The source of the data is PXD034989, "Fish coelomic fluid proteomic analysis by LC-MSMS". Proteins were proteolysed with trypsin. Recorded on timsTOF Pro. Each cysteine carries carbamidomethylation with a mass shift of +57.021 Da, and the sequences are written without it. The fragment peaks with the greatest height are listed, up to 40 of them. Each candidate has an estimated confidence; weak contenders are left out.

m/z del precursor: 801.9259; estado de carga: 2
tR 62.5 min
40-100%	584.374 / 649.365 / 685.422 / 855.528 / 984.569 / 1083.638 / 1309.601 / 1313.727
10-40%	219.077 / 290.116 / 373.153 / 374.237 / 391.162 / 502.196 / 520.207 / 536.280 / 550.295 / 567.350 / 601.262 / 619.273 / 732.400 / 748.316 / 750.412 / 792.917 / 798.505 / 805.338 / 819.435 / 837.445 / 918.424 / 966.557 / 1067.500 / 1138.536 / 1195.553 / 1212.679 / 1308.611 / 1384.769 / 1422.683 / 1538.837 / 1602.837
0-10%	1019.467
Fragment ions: y5 (584.37) | y8 (855.53) | y9 (984.57) | y6 (685.42) | y10 (1083.64) | y12 (1313.73) | y11 (1212.68) | p-18^2 (792.92) | b5 (520.21) | b5-18 (502.20) | b6 (619.27) | b3 (290.12) | p (1602.84) | b7 (748.32) | b4-18 (373.15) | y7 (798.51) | y3 (374.24) | y5-17 (567.35) | b4 (391.16) | b6-18 (601.26) | y13 (1384.77) | b8 (805.34) | y9-18 (966.56) | b2 (219.08) | b9 (918.42) | b10 (1019.47)
Possible sequences:
1) M[Oxidation]AATEVEGITPLNLK	99%
Formula: C69H119N17O24S; Intensity explained: 70%; Backbone bonds with an ion: 10 of 14; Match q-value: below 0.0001; From protein: C3/C5 convertase (LOC106563698, A0A1S3L2E5); Residues: 658-672; Observed mass: 1601.837 Da